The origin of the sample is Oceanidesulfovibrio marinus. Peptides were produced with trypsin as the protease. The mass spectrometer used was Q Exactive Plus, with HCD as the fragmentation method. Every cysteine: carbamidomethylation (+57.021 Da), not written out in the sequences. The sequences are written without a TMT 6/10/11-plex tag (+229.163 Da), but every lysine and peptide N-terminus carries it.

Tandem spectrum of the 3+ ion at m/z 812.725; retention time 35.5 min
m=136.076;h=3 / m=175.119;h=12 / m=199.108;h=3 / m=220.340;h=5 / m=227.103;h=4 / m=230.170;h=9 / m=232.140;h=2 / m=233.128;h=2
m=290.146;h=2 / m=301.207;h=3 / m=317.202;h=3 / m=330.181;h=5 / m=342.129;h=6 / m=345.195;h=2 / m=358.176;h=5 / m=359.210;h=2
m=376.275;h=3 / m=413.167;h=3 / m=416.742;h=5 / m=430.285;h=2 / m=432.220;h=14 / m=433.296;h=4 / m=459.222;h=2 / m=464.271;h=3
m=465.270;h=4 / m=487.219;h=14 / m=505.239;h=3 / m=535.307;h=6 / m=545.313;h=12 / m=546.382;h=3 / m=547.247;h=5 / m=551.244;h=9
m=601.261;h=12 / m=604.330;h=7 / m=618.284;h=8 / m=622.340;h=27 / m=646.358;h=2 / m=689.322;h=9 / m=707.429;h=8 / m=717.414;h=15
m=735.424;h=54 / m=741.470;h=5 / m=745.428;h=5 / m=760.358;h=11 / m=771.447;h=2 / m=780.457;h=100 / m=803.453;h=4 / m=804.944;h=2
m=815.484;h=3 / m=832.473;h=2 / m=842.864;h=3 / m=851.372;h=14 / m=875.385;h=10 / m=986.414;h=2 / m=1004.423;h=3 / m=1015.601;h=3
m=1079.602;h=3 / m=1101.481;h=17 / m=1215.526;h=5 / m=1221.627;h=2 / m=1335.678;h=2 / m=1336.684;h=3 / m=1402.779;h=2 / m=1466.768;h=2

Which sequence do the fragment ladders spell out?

The precursor appears at m/z 812.725 with charge 3+; its neutral mass is 2435.153 Da.

Series: y; read from: C-terminus; start: water plus a proton (19.018):
y1 175.119: +156.101 = R
y2 290.146: +115.027 = D
y4 432.220: +142.074 = perhaps A + A
y5 547.247: +115.027 = D
y6 618.284: +71.037 = A
y7 689.322: +71.038 = A
y8 760.358: +71.036 = A
y9 875.385: +115.027 = D
y10 1004.423: +129.038 = E
y11 1101.481: +97.058 = P
y12 1215.526: +114.045 = N
Difference between MH+ and the last y ion: 1220.63 = a gap, left open

b ions read from the N-terminal end; the starting point is a proton (1.007):
b1 301.207: +300.200 = A with the terminal +229.16
b2 464.271: +163.064 = Y
b3 535.307: +71.036 = A
b4 622.340: +87.033 = S
b5 735.424: +113.084 = L/I
b6 832.473: +97.049 = P
b? 1221.627: +389.154 = a gap, left open
b? 1335.678: +114.051 = N

So far the sequence reads AYASLP[gap 389.154]NPEDAAAD[gap 142.074]DR, with masses in place of the unread parts. Any L could be I.

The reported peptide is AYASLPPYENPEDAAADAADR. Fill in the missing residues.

The gap of 389.154 is PYE, calculated 389.159.
The gap of 142.074 is AA, calculated 142.074.
Whole peptide: calculated 2435.144 Da, measured 2435.153.

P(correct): 99%
Ion assignments: 175.119 [y1] | 290.146 [y2] | 432.220 [y4] | 547.247 [y5] | 618.284 [y6] | 689.322 [y7] | 760.358 [y8] | 875.385 [y9] | 1004.423 [y10] | 1101.481 [y11] | 551.244 [y11++] | 1215.526 [y12] | 851.372 [y16++] | 301.207 [b1] | 464.271 [b2] | 535.307 [b3] | 622.340 [b4] | 735.424 [b5] | 832.473 [b6] | 1221.627 [b9] | 1335.678 [b10] | 601.261 [y6-NH3] | 986.414 [y10-H2O] | 842.864 [y16-NH3++] | 604.330 [b4-H2O] | 717.414 [b5-H2O] | 707.429 [a5] | 199.108 [int PE-CO] | 227.103 [int PE] | 342.129 [int PED] | 358.176 [int PPY] | 413.167 [int PEDA] | 487.219 [int PPYE] | 136.076 [imm(Y)] | 230.170 [tag ion] | 1336.684 [b10 M+1]
Likely co-fragmented peptide: SLDTVGM(+15.99)ELGK (2+, m/z 812.46): 376.275 [y1] | 430.285 [b2] | 433.296 [y2] | 545.313 [b3] | 546.382 [y3] | 646.358 [b4] | 745.428 [b5] | 1079.602 [y8]